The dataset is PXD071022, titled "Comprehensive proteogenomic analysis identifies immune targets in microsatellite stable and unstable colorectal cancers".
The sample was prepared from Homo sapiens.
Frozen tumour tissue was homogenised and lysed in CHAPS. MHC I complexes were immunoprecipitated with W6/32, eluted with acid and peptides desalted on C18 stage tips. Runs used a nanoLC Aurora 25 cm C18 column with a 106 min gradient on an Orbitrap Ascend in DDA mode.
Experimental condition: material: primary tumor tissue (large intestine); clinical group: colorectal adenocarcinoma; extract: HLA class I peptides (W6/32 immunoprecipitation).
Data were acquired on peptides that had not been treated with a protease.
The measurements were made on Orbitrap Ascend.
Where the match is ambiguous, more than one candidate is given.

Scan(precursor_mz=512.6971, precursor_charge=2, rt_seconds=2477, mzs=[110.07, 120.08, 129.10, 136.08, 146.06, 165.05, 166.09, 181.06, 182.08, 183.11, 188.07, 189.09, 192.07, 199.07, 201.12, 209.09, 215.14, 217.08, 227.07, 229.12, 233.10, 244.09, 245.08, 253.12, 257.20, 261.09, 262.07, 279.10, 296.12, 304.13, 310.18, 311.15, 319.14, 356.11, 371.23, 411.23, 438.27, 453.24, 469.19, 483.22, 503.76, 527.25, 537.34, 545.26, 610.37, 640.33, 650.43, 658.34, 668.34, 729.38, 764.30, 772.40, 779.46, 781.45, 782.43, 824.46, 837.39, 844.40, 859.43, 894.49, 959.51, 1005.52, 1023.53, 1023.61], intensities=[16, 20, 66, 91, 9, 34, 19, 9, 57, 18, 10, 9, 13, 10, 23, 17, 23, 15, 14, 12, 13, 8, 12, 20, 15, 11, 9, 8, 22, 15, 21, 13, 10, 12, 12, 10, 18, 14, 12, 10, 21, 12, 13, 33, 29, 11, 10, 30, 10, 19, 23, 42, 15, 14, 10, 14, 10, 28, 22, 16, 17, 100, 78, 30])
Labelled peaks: y1+ +Y at 182.08; y2+ +H at 319.14; y6+ at 764.30; b2+ +ME at 261.09; a2+ at 233.10; immonium H at 110.07; immonium Y at 136.08
Best candidate: MENEMAHY
Estimated probability: 0.90
Modified residues: none; Chemical formula: C42H61N11O15S2; Monoisotopic mass: 1023.3790 Da; Precursor mass error: +0.6 ppm; Share of listed intensity explained: 16%; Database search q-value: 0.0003; From protein: Glycine--tRNA ligase (GARS1, P41250); Location: 433-440; Taxon: Homo sapiens; Residues whose order the peaks leave open: M1-E2, N3-A6